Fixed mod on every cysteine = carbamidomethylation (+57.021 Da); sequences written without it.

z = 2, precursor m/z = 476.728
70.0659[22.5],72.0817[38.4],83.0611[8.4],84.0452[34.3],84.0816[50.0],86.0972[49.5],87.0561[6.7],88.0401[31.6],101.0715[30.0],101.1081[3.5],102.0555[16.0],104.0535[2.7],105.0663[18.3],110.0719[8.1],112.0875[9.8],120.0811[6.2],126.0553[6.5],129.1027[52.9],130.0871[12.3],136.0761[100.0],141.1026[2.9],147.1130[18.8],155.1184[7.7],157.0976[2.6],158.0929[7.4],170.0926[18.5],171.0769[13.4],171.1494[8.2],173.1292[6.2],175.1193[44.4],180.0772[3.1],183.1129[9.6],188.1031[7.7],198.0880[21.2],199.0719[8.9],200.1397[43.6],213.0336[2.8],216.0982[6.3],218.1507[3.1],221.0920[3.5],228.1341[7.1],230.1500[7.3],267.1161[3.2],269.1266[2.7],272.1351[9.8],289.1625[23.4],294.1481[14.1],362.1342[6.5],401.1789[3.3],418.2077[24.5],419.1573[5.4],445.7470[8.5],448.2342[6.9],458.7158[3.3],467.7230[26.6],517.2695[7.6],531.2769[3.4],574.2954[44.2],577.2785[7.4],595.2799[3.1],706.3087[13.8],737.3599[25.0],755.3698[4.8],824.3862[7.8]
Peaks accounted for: 72.0817 (imm(V)) | 84.0452 (imm(E-H2O)) | 87.0561 (imm(N)) | 101.0715 (a1) | 102.0555 (imm(E)) | 112.0875 (imm(R-NH3)) | 129.1027 (int(GV-CO)) | 136.0761 (imm(Y)) | 157.0976 (int(GV)) | 158.0929 (y1-NH3) | 175.1193 (y1) | 188.1031 (a2) | 198.0880 (b2-H2O) | 199.0719 (b2-NH3) | 216.0982 (b2) | 221.0920 (int(YG)) | 272.1351 (y2-NH3) | 289.1625 (y2) | 362.1342 (b3-NH3) | 401.1789 (y3-NH3) | 418.2077 (y3) | 419.1573 (b4-NH3) | 467.7230 (precursor-H2O++) | 517.2695 (y4) | 574.2954 (y5) | 737.3599 (y6) | 824.3862 (y7)
Peptide call: QSYGVENR
Estimated confidence: 0.99
Alternatives: none found
PTMs: none
Monoisotopic mass: 951.4410 Da
Matched intensity: 56%
Bond coverage: 7 of 7
Taxon: Mus musculus
Precursor neutral mass: 951.441 Da

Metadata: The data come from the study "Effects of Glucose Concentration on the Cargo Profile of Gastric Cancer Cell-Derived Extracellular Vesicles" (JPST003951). The sample was prepared from Mus musculus. Sample details: strain: GAN-KP gastric cancer cells; material: extracellular vesicles from conditioned medium. The peptides result from digestion with trypsin. Instrument used: Q Exactive.